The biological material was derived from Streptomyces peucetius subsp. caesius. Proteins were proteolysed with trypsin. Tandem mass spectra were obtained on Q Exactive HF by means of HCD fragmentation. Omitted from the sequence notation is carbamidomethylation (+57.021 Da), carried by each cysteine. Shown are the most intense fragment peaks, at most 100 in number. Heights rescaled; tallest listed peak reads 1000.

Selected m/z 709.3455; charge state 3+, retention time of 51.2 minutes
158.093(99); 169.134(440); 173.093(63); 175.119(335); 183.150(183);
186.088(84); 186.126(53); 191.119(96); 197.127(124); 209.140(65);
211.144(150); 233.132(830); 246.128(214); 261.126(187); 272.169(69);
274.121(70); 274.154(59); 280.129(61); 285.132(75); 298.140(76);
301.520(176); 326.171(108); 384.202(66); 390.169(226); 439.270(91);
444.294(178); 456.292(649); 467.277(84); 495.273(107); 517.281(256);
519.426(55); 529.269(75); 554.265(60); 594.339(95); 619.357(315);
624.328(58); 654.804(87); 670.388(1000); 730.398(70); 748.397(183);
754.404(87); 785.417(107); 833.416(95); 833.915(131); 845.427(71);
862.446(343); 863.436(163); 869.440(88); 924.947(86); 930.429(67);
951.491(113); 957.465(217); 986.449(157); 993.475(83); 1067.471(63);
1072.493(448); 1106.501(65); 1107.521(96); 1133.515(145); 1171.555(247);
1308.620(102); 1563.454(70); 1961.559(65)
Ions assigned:
m/z 175.119: y(1)
m/z 444.294: y(4)
m/z 670.388: y(6)
m/z 785.417: y(7)
m/z 957.465: y(9)
m/z 1072.493: y(10)
m/z 1171.555: y(11)
m/z 1308.620: y(12)
m/z 833.416: y(15)++
m/z 261.126: b(2)
m/z 390.169: b(3)
m/z 158.093: y(1)-NH3
m/z 384.202: y(7)-H2O++
m/z 924.947: y(17)-NH3++
m/z 197.127: b(2)-CH4SO
m/z 326.171: b(3)-CH4SO
m/z 233.132: a(2)
m/z 183.150: int(PI-CO)
m/z 211.144: int(PI)
m/z 280.129: int(EAP-H2O)
m/z 298.140: int(EAP)
m/z 495.273: int(PIFH)
m/z 594.339: int(PIFHV)
m/z 833.915: y(15)++ isotope
Best hit: M[Oxidation]IEAPIFHVN[Deamidated]GDDPEAVVR, 0.99
Modified residues: oxidation on M1 and deamidation on N10
Chemical formula: C93H144N24O31S
Cleavages seen: 11 of 18
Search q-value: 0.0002
Order taken from the database: M1-I2, P5-F7, G11-D12, P14-E15, A16-V18